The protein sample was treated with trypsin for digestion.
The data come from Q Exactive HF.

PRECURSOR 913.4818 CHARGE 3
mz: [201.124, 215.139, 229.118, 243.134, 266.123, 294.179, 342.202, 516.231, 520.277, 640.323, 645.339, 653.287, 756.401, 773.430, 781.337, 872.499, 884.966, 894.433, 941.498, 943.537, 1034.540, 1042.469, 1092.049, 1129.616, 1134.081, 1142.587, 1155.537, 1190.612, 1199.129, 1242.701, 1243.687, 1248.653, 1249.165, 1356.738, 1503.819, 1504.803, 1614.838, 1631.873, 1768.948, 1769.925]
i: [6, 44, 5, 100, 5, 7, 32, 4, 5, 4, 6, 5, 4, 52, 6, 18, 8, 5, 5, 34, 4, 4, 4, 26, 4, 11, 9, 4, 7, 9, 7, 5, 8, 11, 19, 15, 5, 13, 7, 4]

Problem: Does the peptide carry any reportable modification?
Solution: None.

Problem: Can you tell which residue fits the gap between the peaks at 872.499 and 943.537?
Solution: gap=71.038; residue=alanine (A); residue mass=71.037

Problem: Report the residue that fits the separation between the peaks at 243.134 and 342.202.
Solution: They sit 99.068 apart, and that matches valine (V) (residue mass 99.068).

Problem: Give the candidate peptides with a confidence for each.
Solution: LEVLTDADLHQFNLWAVPRPEFK
How sure: 0.99
Close rivals: none

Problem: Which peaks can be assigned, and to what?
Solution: y2 (294.179), y4 (520.277), y6 (773.430), y7 (872.499), y8 (943.537), y9 (1129.616), y10 (1242.701), y11 (1356.738), y12 (1503.819), y13 (1631.873), y14 (1768.948), y14^2+ (884.966), y15^2+ (941.498), y17^2+ (1034.540), y18^2+ (1092.049), y19^2+ (1142.587), y20^2+ (1199.129), y21^2+ (1248.653), b2 (243.134), b3 (342.202), y6-NH3 (756.401), y13-NH3 (1614.838), y20-NH3^2+ (1190.612), a2 (215.139), int. EV-CO (201.124), int. EV (229.118), int. HQ (266.123), y21^2+ 13C (1249.165)

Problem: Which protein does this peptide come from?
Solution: Uncharacterized protein (DPMN_108715, A0A9D4K9F4), residues 695 to 717.